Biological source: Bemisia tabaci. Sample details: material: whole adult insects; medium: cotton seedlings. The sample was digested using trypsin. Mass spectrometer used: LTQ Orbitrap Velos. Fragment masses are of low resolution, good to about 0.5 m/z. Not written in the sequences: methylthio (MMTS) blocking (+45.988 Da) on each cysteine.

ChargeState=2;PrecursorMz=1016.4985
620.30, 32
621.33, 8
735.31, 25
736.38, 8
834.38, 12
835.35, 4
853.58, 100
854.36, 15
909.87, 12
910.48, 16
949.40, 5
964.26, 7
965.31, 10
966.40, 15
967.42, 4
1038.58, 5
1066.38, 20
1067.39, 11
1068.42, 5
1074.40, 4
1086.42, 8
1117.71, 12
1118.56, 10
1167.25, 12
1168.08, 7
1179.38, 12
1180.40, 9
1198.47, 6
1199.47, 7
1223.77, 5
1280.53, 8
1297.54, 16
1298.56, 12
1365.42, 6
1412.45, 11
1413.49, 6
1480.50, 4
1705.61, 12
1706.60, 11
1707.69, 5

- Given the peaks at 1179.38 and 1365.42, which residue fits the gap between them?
  Between the peaks lies a gap of 186.04, matching tryptophan (W), for which the residue mass is 186.08.

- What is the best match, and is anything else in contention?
    VNIPQDWITMVDPCVQK | 0.90

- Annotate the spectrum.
  620.30	y5
621.33	y5 M+1
735.31	y6
736.38	y6 M+1
834.38	y7
853.58	y14 2+ or b7
909.87	y15 2+
949.40	b8-NH3
965.31	y8
966.40	b8
967.42	b8 M+1
1066.38	y9
1179.38	y10
1198.47	b10
1280.53	b11-NH3
1297.54	b11
1298.56	b11 M+1
1365.42	y11
1412.45	b12
1413.49	b12 M+1
1480.50	y12
1705.61	y14
1706.60	y14 M+1

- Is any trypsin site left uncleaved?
  No missed cleavages.